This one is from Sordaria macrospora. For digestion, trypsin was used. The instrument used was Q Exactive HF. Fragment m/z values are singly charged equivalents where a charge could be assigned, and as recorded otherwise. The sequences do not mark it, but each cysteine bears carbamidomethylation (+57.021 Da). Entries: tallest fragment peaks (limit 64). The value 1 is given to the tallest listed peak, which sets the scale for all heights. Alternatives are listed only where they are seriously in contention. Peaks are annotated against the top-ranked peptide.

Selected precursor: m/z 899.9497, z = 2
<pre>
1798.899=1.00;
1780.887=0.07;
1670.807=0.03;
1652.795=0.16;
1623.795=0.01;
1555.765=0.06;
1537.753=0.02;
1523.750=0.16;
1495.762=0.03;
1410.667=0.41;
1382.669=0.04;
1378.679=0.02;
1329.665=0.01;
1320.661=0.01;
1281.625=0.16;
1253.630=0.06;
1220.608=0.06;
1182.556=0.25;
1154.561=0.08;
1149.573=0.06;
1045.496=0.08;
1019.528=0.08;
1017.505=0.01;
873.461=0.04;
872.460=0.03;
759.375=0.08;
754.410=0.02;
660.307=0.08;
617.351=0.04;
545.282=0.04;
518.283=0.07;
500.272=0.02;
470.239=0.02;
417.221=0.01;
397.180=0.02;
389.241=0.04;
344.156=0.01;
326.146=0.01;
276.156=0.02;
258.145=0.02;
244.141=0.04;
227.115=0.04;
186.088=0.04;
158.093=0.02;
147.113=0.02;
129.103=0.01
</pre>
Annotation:
m/z 147.113: y_1
m/z 276.156: y_2
m/z 389.241: y_3
m/z 518.283: y_4
m/z 617.351: y_5
m/z 754.410: y_6
m/z 1329.665: y_11
m/z 1555.765: y_13
m/z 244.141: b_2
m/z 470.239: b_4
m/z 1045.496: b_9
m/z 1182.556: b_10
m/z 1281.625: b_11
m/z 1410.667: b_12
m/z 1523.750: b_13
m/z 1652.795: b_14
m/z 129.103: y_1-H2O
m/z 258.145: y_2-H2O
m/z 500.272: y_4-H2O
m/z 1537.753: y_13-H2O
m/z 227.115: b_2-NH3
m/z 1017.505: a_9
m/z 1154.561: a_10
m/z 1253.630: a_11
m/z 1382.669: a_12
m/z 1495.762: a_13
m/z 1798.899: p
Matches:
1. SRPEIGEEFHVELEK	99%
Modified residues: none | Matched intensity: 80% | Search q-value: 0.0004 | Precursor neutral mass: 1797.885 Da | Peptide ends: one end was not made by the enzyme | Stretches of unproven order: S1-R2, P3-E4, I5-F9